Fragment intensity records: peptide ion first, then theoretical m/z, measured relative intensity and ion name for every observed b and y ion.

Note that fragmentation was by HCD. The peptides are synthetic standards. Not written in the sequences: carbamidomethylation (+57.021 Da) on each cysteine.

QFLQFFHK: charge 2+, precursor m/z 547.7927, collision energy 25
147.113	42	y1
276.134	47	b2
284.172	46	y2
353.687	11	y5++
389.218	33	b3
410.229	35	y6++
431.240	35	y3
474.740	21	b7++
483.763	16	y7++
517.277	4	b4
578.309	96	y4
664.345	4	b5
706.367	63	y5
811.414	4	b6
819.451	100	y6
948.473	14	b7
966.520	16	y7

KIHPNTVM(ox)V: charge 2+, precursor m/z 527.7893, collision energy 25
118.086	3	y1
242.186	5	b2
265.122	59	y2
364.190	4	y3
379.245	62	b3
395.732	13	b7++
465.238	2	y4
469.250	100	b8++
590.341	2	b5
676.333	54	y6
691.389	4	b6
790.457	61	b7
813.392	6	y7
937.492	5	b8

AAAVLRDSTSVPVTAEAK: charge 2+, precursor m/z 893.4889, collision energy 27
147.113	9	y1
214.119	2	b3
218.150	27	y2
313.187	3	b4
347.193	9	y3
418.230	11	y4
486.759	2	b10++
519.277	20	y5
536.293	1	b11++
582.372	4	b6
584.820	4	b12++
618.346	2	y6
634.354	2	b13++
684.878	4	b14++
697.399	8	b7
715.398	63	y7
720.396	2	b15++
737.399	1	y14++
784.431	2	b8
784.918	4	b16++
786.933	2	y15++
814.467	3	y8
820.436	3	b17++
822.452	2	y16++
885.479	5	b9
901.499	4	y9
972.511	7	b10
1002.547	1	y10
1071.579	100	b11
1089.579	5	y11
1168.632	1	b12
1204.606	3	y12
1267.700	22	b13
1368.748	9	b14
1439.785	10	b15
1473.791	1	y14
1568.828	26	b16
1639.865	11	b17

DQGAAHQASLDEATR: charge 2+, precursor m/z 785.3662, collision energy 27
476.246	40	y4
564.276	80	y10++
580.247	40	b6
599.794	40	y11++
663.823	80	y13++
708.306	40	b7
727.853	100	y14++
779.343	20	b8
791.389	40	y7
862.427	80	y8
990.485	80	y9
1094.486	20	b11
1127.544	60	y10
1198.581	20	y11

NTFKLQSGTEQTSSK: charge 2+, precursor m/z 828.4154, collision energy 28
147.113	6	y1
216.098	31	b2
234.145	18	y2
321.177	22	y3
363.166	31	b3
422.225	19	y4
491.261	12	b4
550.283	20	y5
604.345	48	b5
647.336	37	y12++
679.326	10	y6
720.870	71	y13++
732.404	32	b6
771.394	14	y14++
837.395	44	y8
924.427	92	y9
1052.485	71	y10
1106.548	5	b10
1165.570	100	y11
1234.606	4	b11
1293.664	30	y12
1335.654	4	b12
1440.733	5	y13

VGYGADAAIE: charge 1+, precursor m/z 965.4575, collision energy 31
148.060	6	y1
157.097	3	b2
261.145	34	y2
320.160	13	b3
377.182	14	b4
448.219	33	b5
563.246	55	b6
634.283	62	b7
705.320	100	b8
809.368	2	y8
818.404	15	b9
866.389	2	y9

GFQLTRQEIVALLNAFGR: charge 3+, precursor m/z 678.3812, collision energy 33
175.119	11	y1
205.097	9	b2
232.140	11	y2
333.156	17	b3
379.209	16	y3
446.240	3	b4
450.246	23	y4
480.749	23	b8++
537.291	29	b9++
564.289	100	y5
586.825	17	b10++
622.343	17	b11++
677.373	83	y6
703.389	9	b6
790.457	52	y7
794.452	13	y14++
827.967	4	b15++
831.447	7	b7
850.994	23	y15++
861.494	78	y8
915.023	12	y16++
960.490	71	b8
1073.574	45	b9
1172.642	11	b10
1243.679	25	b11
1356.763	6	b12

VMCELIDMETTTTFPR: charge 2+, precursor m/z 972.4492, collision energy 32
175.119	5	y1
231.116	11	b2
272.172	23	y2
391.147	15	b3
419.240	13	y3
520.189	15	b4
520.288	7	y4
621.336	10	y5
633.273	13	b5
722.383	11	y6
746.358	2	b6
823.431	26	y7
861.384	2	b7
952.473	27	y8
1083.514	37	y9
1198.541	100	y10
1311.625	55	y11
1424.709	23	y12
1553.752	10	y13
1713.782	4	y14

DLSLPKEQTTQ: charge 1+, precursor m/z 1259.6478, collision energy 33
147.076	3	y1
229.118	9	b2
248.124	4	y2
316.150	20	b3
349.172	2	y3
429.234	3	b4
477.230	4	y4
526.287	1	b5
606.273	3	y5
734.368	6	y6
783.425	23	b7
831.421	100	y7
911.483	12	b8
944.505	8	y8
1012.531	5	b9
1031.537	3	y9
1113.579	2	b10
1144.621	3	y10

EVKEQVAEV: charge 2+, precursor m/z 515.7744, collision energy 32
118.086	42	y1
229.118	100	b2
247.129	9	y2
307.661	3	b5++
318.166	5	y3
392.714	1	b7++
457.235	3	b8++
486.256	8	b4
614.314	21	b5
713.383	19	b6
784.420	16	b7
802.430	13	y7
913.463	8	b8

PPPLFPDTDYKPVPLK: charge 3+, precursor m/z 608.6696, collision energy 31
147.113	48	y1
195.113	21	b2
260.197	9	y2
277.189	3	y5++
292.166	19	b3
341.237	4	y6++
357.250	100	y3
405.250	14	b4
422.768	34	y7++
456.318	4	y4
480.282	5	y8++
530.805	40	y9++
552.318	44	b5
553.371	99	y5
636.319	8	b11++
636.845	55	y11++
681.466	14	y6
684.845	6	b12++
710.380	58	y12++
734.380	21	b13++
764.398	22	b7
766.922	8	y13++
815.448	53	y14++
839.448	4	b15++
844.529	17	y7
863.974	39	y15++
865.445	4	b8
959.556	8	y8
980.472	27	b9
1060.604	8	y9
1143.536	10	b10
1175.631	10	y10
1271.631	6	b11
1272.683	47	y11
1419.752	8	y12